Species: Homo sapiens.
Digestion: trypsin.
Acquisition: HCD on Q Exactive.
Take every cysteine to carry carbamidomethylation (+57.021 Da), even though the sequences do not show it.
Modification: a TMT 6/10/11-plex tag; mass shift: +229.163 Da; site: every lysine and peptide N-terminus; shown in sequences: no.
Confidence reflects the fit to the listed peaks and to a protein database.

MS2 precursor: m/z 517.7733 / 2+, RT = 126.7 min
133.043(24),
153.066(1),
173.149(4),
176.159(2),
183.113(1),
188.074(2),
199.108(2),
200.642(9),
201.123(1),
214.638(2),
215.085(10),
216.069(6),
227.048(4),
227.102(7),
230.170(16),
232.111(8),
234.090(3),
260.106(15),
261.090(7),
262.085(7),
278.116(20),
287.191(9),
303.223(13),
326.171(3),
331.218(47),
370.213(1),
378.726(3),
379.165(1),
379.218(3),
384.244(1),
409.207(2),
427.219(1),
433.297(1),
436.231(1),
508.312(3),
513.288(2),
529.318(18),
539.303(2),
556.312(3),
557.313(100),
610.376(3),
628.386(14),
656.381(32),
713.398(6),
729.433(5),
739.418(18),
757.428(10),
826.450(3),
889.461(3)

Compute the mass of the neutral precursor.
1033.532 Da, calculated as (m/z − 1.00728) × 2.

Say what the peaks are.
278.12 = y2 +CV, 379.17 = y3 +T, 331.22 = b1 +T, 557.31 = b3 +PE, 656.38 = b4 +V, 757.43 = b5 +T, 260.11 = y2-H2O, 539.30 = b3-H2O, 739.42 = b5-H2O, 303.22 = a1, 529.32 = a3, 628.39 = a4, 729.43 = a5, 183.11 = internal VT-H2O, 199.11 = internal PE-CO, 201.12 = internal VT, 227.10 = internal PE, 234.09 = internal TC-CO, 262.09 = internal TC, 326.17 = internal PEV, 427.22 = internal PEVT, 133.04 = Imm-C(cam), 230.17 = cleaved tag

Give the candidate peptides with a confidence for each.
{"TPEVTCV": 0.90}

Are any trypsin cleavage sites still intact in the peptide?
No.

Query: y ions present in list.
y2 and y3.

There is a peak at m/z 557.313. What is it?
What appears at m/z 557.313 is b3, namely the first 3 residues (TPE), charge 1+.

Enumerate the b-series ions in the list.
b1, b3, b4 and b5.